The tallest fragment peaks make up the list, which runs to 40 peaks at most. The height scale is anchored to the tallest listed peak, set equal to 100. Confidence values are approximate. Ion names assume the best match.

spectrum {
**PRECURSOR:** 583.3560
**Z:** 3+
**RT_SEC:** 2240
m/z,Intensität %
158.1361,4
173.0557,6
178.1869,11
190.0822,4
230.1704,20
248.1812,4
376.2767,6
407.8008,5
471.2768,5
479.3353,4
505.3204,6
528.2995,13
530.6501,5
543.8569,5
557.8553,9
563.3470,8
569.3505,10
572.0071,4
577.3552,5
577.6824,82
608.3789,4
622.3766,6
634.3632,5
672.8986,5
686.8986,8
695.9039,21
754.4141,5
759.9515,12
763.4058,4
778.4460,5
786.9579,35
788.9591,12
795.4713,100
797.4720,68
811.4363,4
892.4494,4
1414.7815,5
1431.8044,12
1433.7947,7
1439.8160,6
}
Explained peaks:
376.2767	y1
505.3204	y2
634.3632	y3
763.4058	y4
892.4494	y5
557.8553	b5(2+)
622.3766	b6(2+)
686.8986	b7(2+)
577.3552	prec-18(3+)
577.6824	prec-17(3+)
230.1704	cleaved tag
Best hit: [TMT6plex]-K[TMT6plex]LREEEEK[TMT6plex] 0.99
Calculated monoisotopic mass: 1747.0448 Da; Bond coverage: 5 of 7; Stretches of unproven order: K1-R3

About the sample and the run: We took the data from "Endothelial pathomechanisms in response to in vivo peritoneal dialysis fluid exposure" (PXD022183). Source organism: Homo sapiens. The proteins underwent trypsin digestion. Instrument: Q Exactive, HCD.